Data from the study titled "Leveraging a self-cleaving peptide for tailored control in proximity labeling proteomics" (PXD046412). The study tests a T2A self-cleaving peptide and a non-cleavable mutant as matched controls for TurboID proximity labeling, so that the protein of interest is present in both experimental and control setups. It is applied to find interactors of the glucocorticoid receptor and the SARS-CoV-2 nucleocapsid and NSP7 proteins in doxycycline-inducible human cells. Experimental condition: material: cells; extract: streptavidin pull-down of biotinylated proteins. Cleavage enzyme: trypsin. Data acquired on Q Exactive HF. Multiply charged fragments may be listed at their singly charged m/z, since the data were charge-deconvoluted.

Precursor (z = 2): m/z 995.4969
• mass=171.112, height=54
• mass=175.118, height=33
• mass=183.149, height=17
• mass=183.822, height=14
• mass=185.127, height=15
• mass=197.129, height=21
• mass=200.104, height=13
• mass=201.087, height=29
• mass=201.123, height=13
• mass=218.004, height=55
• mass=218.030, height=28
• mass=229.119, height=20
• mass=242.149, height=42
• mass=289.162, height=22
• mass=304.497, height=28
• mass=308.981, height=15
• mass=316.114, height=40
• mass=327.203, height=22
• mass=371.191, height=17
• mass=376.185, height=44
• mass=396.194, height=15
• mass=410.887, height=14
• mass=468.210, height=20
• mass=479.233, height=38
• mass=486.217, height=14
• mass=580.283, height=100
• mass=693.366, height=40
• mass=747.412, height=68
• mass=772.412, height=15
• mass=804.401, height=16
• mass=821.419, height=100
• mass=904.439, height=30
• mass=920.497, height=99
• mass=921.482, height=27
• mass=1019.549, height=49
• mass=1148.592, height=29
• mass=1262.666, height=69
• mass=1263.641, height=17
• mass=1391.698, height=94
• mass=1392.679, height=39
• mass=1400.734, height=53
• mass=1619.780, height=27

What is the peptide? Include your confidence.
GLAEDIENEVVQITW(+3.99)NR - high

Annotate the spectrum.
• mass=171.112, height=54 [b2]
• mass=175.118, height=33 [y1]
• mass=183.149, height=17 [?]
• mass=183.822, height=14 [?]
• mass=185.127, height=15 [internal LA]
• mass=197.129, height=21 [?]
• mass=200.104, height=13 [?]
• mass=201.087, height=29 [internal AE]
• mass=201.123, height=13 [internal DI-CO]
• mass=218.004, height=55 [?]
• mass=218.030, height=28 [?]
• mass=229.119, height=20 [internal DI]
• mass=242.149, height=42 [b3]
• mass=289.162, height=22 [y2]
• mass=304.497, height=28 [?]
• mass=308.981, height=15 [?]
• mass=316.114, height=40 [internal AED]
• mass=327.203, height=22 [internal VVQ]
• mass=371.191, height=17 [b4]
• mass=376.185, height=44 [?]
• mass=396.194, height=15 [?]
• mass=410.887, height=14 [?]
• mass=468.210, height=20 [b5-H2O]
• mass=479.233, height=38 [y3]
• mass=486.217, height=14 [b5]
• mass=580.283, height=100 [y4]
• mass=693.366, height=40 [y5]
• mass=747.412, height=68 [?]
• mass=772.412, height=15 [?]
• mass=804.401, height=16 [y6-NH3]
• mass=821.419, height=100 [y6]
• mass=904.439, height=30 [?]
• mass=920.497, height=99 [y7]
• mass=921.482, height=27 [?]
• mass=1019.549, height=49 [y8]
• mass=1148.592, height=29 [y9]
• mass=1262.666, height=69 [y10]
• mass=1263.641, height=17 [?]
• mass=1391.698, height=94 [y11]
• mass=1392.679, height=39 [b13-H2O]
• mass=1400.734, height=53 [?]
• mass=1619.780, height=27 [y13]

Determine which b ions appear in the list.
b2, b3, b4 and b5.

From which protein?
116 kDa U5 small nuclear ribonucleoprotein component (EFTUD2, Q15029), residues 695 to 711.

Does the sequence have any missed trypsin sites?
None.